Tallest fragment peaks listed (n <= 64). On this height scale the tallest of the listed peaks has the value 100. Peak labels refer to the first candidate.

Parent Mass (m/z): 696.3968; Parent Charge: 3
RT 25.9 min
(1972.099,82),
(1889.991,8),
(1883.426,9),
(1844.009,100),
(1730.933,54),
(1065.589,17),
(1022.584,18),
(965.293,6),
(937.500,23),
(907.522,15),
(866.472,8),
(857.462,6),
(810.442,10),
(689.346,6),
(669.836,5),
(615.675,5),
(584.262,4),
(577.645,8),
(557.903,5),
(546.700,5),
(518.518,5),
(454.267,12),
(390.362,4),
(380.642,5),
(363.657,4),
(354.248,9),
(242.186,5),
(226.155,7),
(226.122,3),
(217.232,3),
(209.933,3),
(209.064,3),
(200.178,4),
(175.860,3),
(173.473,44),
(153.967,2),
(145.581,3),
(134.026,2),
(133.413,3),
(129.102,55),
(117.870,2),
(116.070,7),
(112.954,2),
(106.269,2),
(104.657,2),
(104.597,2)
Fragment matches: 116.070 -> y(1), 1022.584 -> y(9), 226.155 -> b(2), 354.248 -> b(3), 937.500 -> b(8), 1065.589 -> b(9), 1730.933 -> b(15), 1844.009 -> b(16), 1972.099 -> b(17), 454.267 -> y(4)-H2O, 907.522 -> y(8)-H2O, 857.462 -> b(15)-NH3^2+, 242.186 -> internal-IK
Peptide: KPKPEEEVKPVKEPDIKP - 90%
Modifications: none | Elemental formula: C95H159N23O29 | Theoretical neutral mass: 2086.1674 Da | Backbone bonds with an ion: 7 of 17 | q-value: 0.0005 | Protein: BRO1 domain-containing protein BROX (BROX, Q5VW32) | Position in protein: 385-402

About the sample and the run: Source organism: Homo sapiens. The sample: material: B lymphoblastoid cells (EBV-transformed), HLA-DQ8 immunopurified peptides; extract: anti-HLA-DQ immunoaffinity, acid elution. The samples were not digested with a protease. Mass spectrometer: Orbitrap Fusion.